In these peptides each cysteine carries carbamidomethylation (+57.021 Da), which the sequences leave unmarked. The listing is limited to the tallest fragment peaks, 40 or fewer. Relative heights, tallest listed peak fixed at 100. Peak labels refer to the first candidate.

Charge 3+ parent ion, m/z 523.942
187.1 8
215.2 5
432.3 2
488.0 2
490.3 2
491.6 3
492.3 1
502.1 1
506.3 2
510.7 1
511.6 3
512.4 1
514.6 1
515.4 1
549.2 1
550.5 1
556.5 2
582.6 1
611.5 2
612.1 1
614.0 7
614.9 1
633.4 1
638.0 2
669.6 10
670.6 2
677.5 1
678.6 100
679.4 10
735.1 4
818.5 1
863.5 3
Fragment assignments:
614.0  y11++
678.6  y12++
735.1  y13++
490.3  y13+++
215.2  b2
669.6  y12-H2O++
187.1  a2
What it could be:
  TLEDELHVATNSLK [firm]
Chemical formula: C67H112N18O25; Calculated monoisotopic mass: 1568.8046 Da; Neutral mass: 1568.804 Da

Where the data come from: The biological material was derived from Magallana gigas. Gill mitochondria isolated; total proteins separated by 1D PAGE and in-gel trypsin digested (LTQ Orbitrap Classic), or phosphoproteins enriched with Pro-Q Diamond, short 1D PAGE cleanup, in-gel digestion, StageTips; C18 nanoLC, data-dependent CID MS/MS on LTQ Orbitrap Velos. Experimental condition: material: gill mitochondria; extract: phosphoprotein-enriched mitochondrial proteins. The digesting enzyme was trypsin. Fragment ions were generated by CID. Expect fragment mass errors of up to 0.5 m/z.